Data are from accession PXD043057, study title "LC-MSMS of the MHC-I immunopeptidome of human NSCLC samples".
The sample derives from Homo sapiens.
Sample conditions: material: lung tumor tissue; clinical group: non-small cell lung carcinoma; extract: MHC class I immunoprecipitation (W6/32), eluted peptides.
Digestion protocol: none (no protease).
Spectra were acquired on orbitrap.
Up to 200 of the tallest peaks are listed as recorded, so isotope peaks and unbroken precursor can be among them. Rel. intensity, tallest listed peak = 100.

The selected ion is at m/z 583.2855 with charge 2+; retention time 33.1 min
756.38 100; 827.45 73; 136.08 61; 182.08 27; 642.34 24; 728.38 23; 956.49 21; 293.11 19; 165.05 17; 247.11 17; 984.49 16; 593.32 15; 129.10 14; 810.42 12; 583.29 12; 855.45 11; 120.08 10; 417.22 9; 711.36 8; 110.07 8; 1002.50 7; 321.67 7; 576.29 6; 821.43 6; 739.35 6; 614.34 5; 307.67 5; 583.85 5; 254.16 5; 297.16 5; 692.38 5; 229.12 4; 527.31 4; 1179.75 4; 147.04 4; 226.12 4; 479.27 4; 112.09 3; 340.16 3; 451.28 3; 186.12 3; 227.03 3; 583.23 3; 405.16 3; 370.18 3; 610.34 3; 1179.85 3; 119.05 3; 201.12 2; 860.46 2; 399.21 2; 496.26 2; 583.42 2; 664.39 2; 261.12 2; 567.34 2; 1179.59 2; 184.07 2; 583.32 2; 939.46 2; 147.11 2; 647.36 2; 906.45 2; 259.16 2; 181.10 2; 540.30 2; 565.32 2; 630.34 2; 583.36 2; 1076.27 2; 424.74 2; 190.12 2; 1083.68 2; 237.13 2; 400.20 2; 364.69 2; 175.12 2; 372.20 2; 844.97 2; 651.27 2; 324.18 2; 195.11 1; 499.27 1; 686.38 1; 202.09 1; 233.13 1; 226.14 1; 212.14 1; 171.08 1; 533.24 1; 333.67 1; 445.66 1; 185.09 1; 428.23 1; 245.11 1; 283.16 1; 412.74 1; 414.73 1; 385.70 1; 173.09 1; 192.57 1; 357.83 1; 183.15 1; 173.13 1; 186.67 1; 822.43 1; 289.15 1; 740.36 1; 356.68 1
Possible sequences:
1) YPRPQNVEY, very high
Theoretical neutral mass: 1164.5564 Da
Protein: Epithelial sodium channel subunit alpha (SCNN1A, P37088)
Location: 436-444
Annotation: immonium R-17 112.09, immonium Y 136.08, y1 182.08, int VE-28 201.12, int PQ 226.12, int VE 229.12, a2 233.13, int PR 254.16, b2 261.12, y2-18 293.11, b5^2 321.67, int PQN 340.16, b6-17^2 370.18, b3-18 399.21, b3-17 400.20, b3 417.22, b7^2 428.23, int PRPQ 479.27, b4-18 496.26, int PRPQN 593.32, a5 614.34, b5 642.34, int PRPQNV 692.38, a6 728.38, b6-17 739.35, b6-17 isotope 740.36, b6 756.38, a7 827.45, b7 855.45, a8 956.49, b8 984.49, y8 1002.50